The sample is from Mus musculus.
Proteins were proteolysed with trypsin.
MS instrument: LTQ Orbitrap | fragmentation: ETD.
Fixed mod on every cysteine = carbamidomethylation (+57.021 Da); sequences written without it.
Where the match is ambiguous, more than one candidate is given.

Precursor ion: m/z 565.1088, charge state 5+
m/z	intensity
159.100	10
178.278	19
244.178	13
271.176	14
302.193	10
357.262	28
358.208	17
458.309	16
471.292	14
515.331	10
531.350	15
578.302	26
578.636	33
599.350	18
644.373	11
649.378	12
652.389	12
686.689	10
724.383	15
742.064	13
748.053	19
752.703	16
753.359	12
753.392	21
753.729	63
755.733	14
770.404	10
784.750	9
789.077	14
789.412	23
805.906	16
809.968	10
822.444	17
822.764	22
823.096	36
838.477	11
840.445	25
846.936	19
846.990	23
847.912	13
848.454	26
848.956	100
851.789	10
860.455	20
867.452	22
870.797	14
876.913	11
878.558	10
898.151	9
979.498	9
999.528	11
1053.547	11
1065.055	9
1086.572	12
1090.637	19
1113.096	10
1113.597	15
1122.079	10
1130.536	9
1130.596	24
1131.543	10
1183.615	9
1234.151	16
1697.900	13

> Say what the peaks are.
531.350: y5, 244.178: z2, 357.262: z3, 458.309: z4, 515.331: z5, 652.389: z6, 878.558: z8, 1090.637: z10, 742.064: z20^3, 784.750: z21^3, 822.444: z22^3, 271.176: c3, 358.208: c4, 471.292: c5, 599.350: c6, 578.302: c16^3, 686.689: c19^3, 724.383: c20^3, 789.077: c22^3, 822.764: c23^3, 860.455: c24^3, 898.151: c25^3, 578.636: c16^3 iso1, 789.412: c22^3 iso1, 823.096: c23^3 iso1

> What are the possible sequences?
  VPGSIQHVYGAQHPPFDPLLHGTLLK [99%]

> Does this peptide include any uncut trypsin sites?
No.

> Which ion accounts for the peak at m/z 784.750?
Assignment for m/z 784.750: z21^3, i.e. the last 21 residues (QHVYGAQHPPFDPLLHGTLLK), charge 3+.